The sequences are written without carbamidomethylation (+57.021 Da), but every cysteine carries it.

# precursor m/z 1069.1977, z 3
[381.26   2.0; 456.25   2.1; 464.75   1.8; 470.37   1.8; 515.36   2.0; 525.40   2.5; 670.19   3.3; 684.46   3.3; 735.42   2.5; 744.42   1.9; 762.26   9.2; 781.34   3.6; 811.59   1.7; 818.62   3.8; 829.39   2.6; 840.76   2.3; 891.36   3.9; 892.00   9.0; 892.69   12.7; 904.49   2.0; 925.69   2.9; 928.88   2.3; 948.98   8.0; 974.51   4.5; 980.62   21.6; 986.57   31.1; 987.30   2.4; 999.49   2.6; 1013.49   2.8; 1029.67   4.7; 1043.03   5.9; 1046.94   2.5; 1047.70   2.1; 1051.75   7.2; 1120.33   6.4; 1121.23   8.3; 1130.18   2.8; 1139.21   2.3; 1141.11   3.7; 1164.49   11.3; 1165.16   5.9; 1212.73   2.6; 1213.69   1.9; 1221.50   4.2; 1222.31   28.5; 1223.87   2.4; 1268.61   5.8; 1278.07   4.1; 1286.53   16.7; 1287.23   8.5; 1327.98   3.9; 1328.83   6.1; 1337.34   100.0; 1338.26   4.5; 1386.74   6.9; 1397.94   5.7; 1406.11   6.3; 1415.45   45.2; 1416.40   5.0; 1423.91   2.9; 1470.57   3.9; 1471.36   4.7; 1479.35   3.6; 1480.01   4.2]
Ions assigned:
y12++ 684.46
y13++ 762.26
y23+++ 892.00
y15++ 892.69
y16++ 948.98
y26-H2O+++ 980.62
y26+++ 986.57
y17++ 1013.49
y19++ 1121.23
y20++ 1164.49
y21++ 1222.31
b23++ 1268.61
y22++ 1286.53
y23++ 1337.34
y24++ 1386.74
y25++ 1415.45
y26++ 1479.35
Peptide call: TFQGVTEDSTNEIFLRPETAQ(+0.98)GIFVNYK
Conf.: fair
Could also be: TFQGVTEDSTN(+0.98)EIFLRPETAQGIFVNYK [speculative]
The peaks do not settle the modification site.

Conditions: The biological material was derived from Staphylococcus aureus subsp. aureus str. Newman. Sample details: strain: Newman; material: cells; medium: chemically defined medium without methionine; treatment: methionine addition after methionine deprivation; dose: 10 mM methionine. The peptides come from proteins digested with trypsin. The fragment scans are low resolution (about ±0.5 m/z).